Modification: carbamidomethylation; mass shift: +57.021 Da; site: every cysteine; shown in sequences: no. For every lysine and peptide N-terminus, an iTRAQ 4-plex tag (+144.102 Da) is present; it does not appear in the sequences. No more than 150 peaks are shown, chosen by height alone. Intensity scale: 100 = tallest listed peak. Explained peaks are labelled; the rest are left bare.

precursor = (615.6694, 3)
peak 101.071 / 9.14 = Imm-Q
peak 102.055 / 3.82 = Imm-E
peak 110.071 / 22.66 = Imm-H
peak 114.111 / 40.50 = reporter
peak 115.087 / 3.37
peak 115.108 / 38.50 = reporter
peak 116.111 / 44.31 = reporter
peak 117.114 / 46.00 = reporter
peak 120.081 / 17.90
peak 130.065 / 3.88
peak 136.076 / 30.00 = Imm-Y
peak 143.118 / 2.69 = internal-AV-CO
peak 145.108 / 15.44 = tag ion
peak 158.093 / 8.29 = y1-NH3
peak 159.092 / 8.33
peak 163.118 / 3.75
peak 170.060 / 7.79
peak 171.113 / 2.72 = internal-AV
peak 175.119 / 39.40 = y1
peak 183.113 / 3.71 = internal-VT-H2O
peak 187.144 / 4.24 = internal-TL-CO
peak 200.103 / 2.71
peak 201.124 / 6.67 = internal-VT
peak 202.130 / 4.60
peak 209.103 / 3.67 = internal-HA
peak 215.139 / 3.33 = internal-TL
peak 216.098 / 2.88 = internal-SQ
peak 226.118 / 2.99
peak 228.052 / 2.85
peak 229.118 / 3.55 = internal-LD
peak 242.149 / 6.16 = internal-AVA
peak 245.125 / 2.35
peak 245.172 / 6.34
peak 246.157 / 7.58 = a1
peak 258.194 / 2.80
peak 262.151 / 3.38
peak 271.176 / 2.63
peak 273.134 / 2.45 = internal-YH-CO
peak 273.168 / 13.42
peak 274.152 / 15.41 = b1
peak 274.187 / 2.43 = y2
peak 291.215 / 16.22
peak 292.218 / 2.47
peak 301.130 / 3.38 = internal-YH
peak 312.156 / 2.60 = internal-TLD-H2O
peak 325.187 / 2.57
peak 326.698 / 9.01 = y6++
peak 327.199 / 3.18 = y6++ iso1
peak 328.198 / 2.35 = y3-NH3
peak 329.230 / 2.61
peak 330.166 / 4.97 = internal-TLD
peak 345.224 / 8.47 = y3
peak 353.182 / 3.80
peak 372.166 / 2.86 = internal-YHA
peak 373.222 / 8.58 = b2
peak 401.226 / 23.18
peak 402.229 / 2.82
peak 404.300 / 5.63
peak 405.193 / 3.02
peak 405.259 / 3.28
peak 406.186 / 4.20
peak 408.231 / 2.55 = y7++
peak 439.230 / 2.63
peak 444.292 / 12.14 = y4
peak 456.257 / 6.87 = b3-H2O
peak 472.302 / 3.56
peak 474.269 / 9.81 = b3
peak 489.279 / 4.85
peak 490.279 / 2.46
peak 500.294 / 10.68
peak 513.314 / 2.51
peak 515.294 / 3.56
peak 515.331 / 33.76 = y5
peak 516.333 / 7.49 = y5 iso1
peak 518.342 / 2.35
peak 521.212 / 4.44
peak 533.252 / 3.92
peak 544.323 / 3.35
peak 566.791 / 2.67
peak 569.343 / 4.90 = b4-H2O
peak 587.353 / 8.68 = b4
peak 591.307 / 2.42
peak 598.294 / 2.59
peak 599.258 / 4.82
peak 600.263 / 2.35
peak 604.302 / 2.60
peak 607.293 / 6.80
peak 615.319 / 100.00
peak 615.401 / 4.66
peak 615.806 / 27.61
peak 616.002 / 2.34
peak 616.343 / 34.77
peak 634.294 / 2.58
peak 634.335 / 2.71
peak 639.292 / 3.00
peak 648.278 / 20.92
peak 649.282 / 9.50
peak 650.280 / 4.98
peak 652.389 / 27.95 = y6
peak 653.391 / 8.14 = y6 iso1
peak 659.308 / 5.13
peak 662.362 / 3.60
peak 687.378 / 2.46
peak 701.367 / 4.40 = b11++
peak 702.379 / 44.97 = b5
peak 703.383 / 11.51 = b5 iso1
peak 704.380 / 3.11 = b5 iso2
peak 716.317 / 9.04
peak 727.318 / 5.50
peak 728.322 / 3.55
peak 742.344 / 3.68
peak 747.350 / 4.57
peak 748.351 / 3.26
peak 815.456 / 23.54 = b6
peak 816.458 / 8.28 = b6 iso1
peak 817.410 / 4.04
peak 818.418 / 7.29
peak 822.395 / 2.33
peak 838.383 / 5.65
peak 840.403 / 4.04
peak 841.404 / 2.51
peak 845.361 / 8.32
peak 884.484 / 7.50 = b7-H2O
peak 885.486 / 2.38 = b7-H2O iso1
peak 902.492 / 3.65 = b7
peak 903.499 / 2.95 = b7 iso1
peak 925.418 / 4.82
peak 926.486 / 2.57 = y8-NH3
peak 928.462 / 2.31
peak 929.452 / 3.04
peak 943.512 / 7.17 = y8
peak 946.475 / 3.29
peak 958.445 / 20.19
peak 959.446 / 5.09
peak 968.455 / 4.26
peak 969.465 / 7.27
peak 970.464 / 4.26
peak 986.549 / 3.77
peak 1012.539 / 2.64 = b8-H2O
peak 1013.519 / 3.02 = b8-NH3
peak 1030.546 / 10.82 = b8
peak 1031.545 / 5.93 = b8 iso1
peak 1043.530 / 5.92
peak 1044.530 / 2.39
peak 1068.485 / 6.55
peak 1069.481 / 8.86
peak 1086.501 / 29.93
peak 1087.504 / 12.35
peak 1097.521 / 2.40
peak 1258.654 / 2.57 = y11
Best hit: EVTLDLSQYHAVAVR (prob. 99%)
Chemical formula: C79[13C]3H133N22[15N]O25
Mass error: -2.7 ppm
Share of listed intensity explained: 51%
Bonds covered: 14 of 14
From protein: Sulfhydryl oxidase 1 (Qsox1, Q8BND5)
Organism: Mus musculus
Observed mass: 1843.986 Da
Residues the ladder does not order: none

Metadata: The biological material was derived from Mus musculus. Sample conditions: material: sperm; itraq mix: Cmtm4 knockout and wild type. Protein cleavage by trypsin. Measurements were performed with Q Exactive as the instrument.